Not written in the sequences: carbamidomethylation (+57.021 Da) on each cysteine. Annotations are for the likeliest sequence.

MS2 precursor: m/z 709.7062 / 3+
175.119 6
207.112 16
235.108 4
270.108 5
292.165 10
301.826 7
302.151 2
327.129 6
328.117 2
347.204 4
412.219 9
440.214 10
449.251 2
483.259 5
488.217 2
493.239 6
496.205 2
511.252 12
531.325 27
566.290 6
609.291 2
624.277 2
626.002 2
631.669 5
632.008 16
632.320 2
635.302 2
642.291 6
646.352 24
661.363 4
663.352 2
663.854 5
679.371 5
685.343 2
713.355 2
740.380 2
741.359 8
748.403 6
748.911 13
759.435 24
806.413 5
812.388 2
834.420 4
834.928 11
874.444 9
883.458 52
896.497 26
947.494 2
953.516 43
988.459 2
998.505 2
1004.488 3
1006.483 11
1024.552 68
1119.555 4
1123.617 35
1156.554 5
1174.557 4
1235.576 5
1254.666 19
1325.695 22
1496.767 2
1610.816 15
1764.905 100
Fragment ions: y1 +R at 175.119, y3 +TA at 347.204, y5 +AL at 531.325, y6 +D at 646.352, y7 +I at 759.435, y8 +H at 896.497, y9 +G at 953.516, y10 +A at 1024.552, y11 +V at 1123.617, y12 +M at 1254.666, y13 +A at 1325.695, y13++ at 663.352, y15++ +GL at 748.403, y18 +PGN(deam) at 1764.905, y19+++ +K at 631.669, b2 +AY at 235.108, b10 at 1004.488, b17++ at 834.420, y18-NH3++ at 874.444, a2 at 207.112, int PGN(deam) at 270.108, int YK at 292.165, int AMV at 302.151, int PGN(deam)G at 327.129, int PGN(deam)GL at 440.214, int PGN(deam)GLA at 511.252
Proposed sequence: AYKPGN(deam)GLAMVAGHIDALTAR
Match probability: 0.90
Modifications: deamidation on N6; Formula: C93H151N27O28S; Calculated monoisotopic mass: 2126.0943 Da; Bond coverage: 15 of 20; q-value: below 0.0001; Protein match: Vacuolar aminopeptidase 1 (SMACR_04402, A0A8S8ZKZ4); Position in protein: 127-147; Species: Sordaria macrospora

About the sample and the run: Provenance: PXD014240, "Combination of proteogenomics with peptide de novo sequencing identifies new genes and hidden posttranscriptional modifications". Sample origin: Sordaria macrospora. Proteins were proteolysed with trypsin.